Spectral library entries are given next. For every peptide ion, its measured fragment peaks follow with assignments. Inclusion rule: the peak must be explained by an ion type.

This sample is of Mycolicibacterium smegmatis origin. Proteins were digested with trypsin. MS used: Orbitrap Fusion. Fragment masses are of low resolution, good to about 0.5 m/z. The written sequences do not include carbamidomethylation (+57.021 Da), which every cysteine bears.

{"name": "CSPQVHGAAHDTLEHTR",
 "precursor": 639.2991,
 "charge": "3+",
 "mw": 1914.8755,
 "data": [[1344.69,9.1,"y12"],[1208.71,22.4,"y11 isotope"],[1207.64,26.0,"y11"],[1079.69,15.1,"y9"],[1062.56,9.4,"y9-NH3"],[1008.51,20.9,"y8"],[872.53,18.2,"y7 isotope"],[871.49,44.4,"y7"],[835.23,87.6,"y15^2+"],[786.68,15.6,"y14^2+"],[757.46,16.1,"y6 isotope"],[756.40,51.0,"y6"],[722.57,36.8,"y13^2+"],[673.10,100.0,"y12^2+"],[655.35,15.1,"y5"],[631.47,17.8,"b12^2+"],[604.43,40.7,"y11^2+"],[557.26,80.6,"y15^3+"],[542.35,18.5,"y4"],[505.00,21.6,"y8^2+"],[473.20,10.6,"b4"],[413.24,27.0,"y3"],[337.12,12.5,"y8^3+"],[276.17,12.4,"y2"],[248.11,27.4,"b2"],[220.10,69.2,"a2"],[175.15,30.6,"y1"],[157.08,37.4,"y1-H2O"],[133.09,15.5,"a1"]]}
Assignment confidence: 99%

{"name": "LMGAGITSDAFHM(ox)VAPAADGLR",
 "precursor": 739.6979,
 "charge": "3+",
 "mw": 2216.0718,
 "data": [[1153.47,9.9,"y11"],[1016.52,10.2,"y10"],[987.06,22.2,"y20^2+"],[958.64,18.6,"y19^2+"],[923.45,35.5,"y18^2+"],[894.68,15.7,"y17^2+"],[870.62,22.4,"y9 isotope"],[869.53,50.4,"y9"],[838.23,22.0,"y16^2+"],[771.46,15.2,"y8 isotope"],[770.39,37.0,"y8"],[700.40,30.8,"y7 isotope"],[699.52,56.4,"y7"],[602.43,15.3,"y6"],[402.23,10.2,"a5"],[385.26,12.0,"y11^3+"],[345.20,78.4,"y3"],[302.16,46.7,"b3"],[272.13,18.8,"b6^2+"],[271.21,17.8,"y2-NH3"],[245.12,28.2,"b2"],[217.17,100.0,"a2"],[175.10,17.0,"y1"]]}
Assignment confidence: 99%

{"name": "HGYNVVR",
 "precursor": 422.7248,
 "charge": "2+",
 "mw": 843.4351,
 "data": [[708.38,24.0,"y6 isotope"],[707.43,100.0,"y6"],[651.39,6.7,"y5 isotope"],[650.44,27.3,"y5"],[633.32,2.5,"y5-NH3"],[572.31,2.4,"b5 isotope"],[571.29,10.1,"b5"],[543.31,6.8,"a5"],[487.41,10.5,"y4"],[472.19,9.1,"b4"],[470.26,5.9,"y4-NH3"],[373.22,7.1,"y3"],[358.14,6.2,"b3"],[356.30,3.8,"y3-NH3"],[340.14,11.9,"b3-H2O"],[274.14,6.6,"y2"],[257.20,11.6,"y2-NH3"],[195.11,39.1,"b2"],[175.16,44.7,"y1"],[167.10,16.7,"a2"],[158.14,9.3,"y1-NH3"],[136.01,4.4,"Y immonium"]]}
Assignment confidence: 99%